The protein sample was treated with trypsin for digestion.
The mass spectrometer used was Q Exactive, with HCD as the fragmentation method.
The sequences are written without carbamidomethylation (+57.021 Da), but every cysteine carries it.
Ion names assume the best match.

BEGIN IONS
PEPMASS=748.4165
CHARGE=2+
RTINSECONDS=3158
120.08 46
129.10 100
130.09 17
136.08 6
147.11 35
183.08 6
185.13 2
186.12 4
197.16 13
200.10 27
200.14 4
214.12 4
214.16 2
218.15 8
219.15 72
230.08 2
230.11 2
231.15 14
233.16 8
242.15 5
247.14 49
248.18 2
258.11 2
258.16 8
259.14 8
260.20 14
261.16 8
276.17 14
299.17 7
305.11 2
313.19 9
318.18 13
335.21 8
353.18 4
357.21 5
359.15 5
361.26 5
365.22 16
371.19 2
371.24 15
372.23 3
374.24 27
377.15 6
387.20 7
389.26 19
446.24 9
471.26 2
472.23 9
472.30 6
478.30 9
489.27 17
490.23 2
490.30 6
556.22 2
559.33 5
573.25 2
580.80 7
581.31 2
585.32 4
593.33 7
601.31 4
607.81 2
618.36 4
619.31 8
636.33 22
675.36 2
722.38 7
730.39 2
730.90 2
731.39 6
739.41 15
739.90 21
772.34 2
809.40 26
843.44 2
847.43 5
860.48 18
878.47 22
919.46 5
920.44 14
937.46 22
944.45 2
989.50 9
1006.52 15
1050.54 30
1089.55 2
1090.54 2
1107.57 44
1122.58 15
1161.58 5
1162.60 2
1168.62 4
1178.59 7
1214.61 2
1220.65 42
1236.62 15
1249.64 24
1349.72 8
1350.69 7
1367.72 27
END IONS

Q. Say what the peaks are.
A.
- y1, 147.11
- y2, 260.20
- y3, 374.24
- y4, 489.27
- y5, 636.33
- y7, 878.47
- y8, 1006.52
- y9, 1107.57
- y10, 1220.65
- y11, 1367.72
- b2, 276.17
- b3, 389.26
- b4, 490.30
- b5, 618.36
- b7, 860.48
- b9, 1122.58
- b10, 1236.62
- b11, 1349.72
- b11^2+, 675.36
- y1-H2O, 129.10
- y1-NH3, 130.09
- y3-NH3, 357.21
- y4-H2O, 471.26
- y5-NH3, 619.31
- y8-NH3, 989.50
- y9-H2O, 1089.55
- y9-NH3, 1090.54
- y11-NH3, 1350.69
- b2-H2O, 258.16
- b2-NH3, 259.14
- b3-H2O, 371.24
- b3-NH3, 372.23
- b4-H2O, 472.30
- a2, 248.18
- a3, 361.26
- p-H2O^2+, 739.41
- p-NH3^2+, 739.90
- internal DN, 230.08
- internal TQ, 230.11
- internal FL-CO, 233.16
- internal QE, 258.11
- internal FL, 261.16
- internal QEI-H2O, 353.18
- internal TQE, 359.15
- internal QEI, 371.19
- internal FDN, 377.15
- internal IFDN, 490.23
- imm F, 120.08

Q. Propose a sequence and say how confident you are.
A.
1. KFLTQEIFDNLK (confidence 0.90)
Another precursor seems to contribute: FVAQLQSEDIFAK (2+, m/z 748.40): y2 218.15, b2 247.14, b3 318.18, y3 365.22, b4 446.24, y4 478.30, b5 559.33, y6 722.38, y7 809.40, y8 937.46, y9 1050.54, y11 1249.64